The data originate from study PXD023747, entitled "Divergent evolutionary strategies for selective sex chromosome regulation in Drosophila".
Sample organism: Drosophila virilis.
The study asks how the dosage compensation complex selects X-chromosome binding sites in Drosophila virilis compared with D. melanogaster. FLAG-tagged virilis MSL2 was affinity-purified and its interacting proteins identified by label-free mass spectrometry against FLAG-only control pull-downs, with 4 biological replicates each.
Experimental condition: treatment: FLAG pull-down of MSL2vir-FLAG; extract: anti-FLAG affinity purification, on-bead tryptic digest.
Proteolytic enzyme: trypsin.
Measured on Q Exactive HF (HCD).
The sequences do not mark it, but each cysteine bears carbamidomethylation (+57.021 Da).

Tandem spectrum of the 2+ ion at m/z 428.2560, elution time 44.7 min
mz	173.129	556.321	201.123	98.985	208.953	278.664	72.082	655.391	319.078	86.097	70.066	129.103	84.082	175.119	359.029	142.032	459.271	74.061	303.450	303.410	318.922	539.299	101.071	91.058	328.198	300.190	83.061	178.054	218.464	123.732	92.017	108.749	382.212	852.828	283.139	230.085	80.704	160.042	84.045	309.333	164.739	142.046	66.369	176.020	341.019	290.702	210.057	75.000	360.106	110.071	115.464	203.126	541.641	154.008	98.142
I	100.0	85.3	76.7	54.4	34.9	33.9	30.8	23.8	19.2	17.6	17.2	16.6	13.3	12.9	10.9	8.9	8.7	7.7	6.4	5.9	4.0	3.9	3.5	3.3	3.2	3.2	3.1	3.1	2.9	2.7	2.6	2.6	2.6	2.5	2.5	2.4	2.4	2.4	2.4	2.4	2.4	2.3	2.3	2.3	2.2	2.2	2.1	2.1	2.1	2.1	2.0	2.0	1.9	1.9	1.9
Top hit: TVVPNAVR
Est. probability: 90%
Mods: none
Theoretical neutral mass: 854.4974 Da
Source protein: Uncharacterized protein, isoform A (Dvir\GJ17920, B4MDX0)
Location: 360-367
Taxon: Drosophila virilis
Labelled peaks:
70.07,immonium P
72.08,immonium V
74.06,a1
173.13,a2
175.12,y1
201.12,b2
278.66,y5^2
283.14,internal PNA
300.19,b3
328.20,y6^2
382.21,internal VPNA
459.27,y4
539.30,y5-NH3
556.32,y5
655.39,y6